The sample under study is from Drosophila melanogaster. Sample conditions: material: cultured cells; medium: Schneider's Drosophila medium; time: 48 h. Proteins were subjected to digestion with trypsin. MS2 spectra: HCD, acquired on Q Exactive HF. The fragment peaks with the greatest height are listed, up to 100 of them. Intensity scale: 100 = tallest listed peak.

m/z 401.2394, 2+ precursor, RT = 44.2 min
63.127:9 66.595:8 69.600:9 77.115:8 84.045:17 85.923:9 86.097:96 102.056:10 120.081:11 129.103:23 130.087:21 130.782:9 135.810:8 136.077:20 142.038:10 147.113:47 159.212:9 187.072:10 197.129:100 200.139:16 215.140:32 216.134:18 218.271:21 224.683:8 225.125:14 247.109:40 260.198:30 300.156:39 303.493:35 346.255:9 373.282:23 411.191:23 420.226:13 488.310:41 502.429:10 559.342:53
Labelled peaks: 147.11 y1 +K, 260.20 y2 +I, 373.28 y3 +L, 488.31 y4 +D, 559.34 y5 +A, 129.10 y1-H2O, 130.09 y1-NH3, 225.13 b2-H2O, 411.19 b4-H2O, 102.06 a1, 215.14 a2, 187.07 internal-AD, 300.16 internal-LAD, 84.05 imm E-H2O, 86.10 imm L/I
Match: ELADLIK, very high
Chemical formula: C36H64N8O12
Calculated monoisotopic mass: 800.4644 Da
Backbone bonds with an ion: 5 of 6
Measured neutral mass: 800.464 Da